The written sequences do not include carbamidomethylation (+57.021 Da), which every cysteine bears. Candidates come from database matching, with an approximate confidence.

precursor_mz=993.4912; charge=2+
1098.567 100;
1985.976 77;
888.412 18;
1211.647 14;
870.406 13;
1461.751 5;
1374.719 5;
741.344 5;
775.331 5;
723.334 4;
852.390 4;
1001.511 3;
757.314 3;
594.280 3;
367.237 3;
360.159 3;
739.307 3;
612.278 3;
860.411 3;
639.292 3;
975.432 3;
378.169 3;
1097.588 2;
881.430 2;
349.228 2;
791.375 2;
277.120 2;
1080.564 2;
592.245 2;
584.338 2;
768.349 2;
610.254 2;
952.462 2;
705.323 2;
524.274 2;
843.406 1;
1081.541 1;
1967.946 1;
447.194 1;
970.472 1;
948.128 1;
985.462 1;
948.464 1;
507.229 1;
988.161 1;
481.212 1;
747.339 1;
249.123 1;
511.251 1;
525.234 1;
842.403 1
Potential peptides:
1) FETFSYLPPLTDDEIAK (0.99)
PTMs: none
Theoretical neutral mass: 1984.9670 Da
Precursor error: +0.4 ppm
Cleavages seen: 8 of 16
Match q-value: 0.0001
Interpreted peaks: 249.123 a2, 277.120 b2, 360.159 b3-H2O, 378.169 b3, 507.229 b4-H2O, 511.251 internal-FSYL, 524.274 internal-PPLTD, 525.234 b4, 612.278 b5, 747.339 a6, 757.314 b6-H2O, 775.331 b6, 791.375 y7, 870.406 b7-H2O, 888.412 b7, 985.462 b8, 1001.511 y9, 1080.564 y10-H2O, 1081.541 y10-NH3, 1098.567 y10, 1211.647 y11, 1374.719 y12, 1461.751 y13, 1985.976 precursor

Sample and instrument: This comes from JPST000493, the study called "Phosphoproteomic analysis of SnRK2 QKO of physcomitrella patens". Cleaved with trypsin. The instrument used was TripleTOF 5600.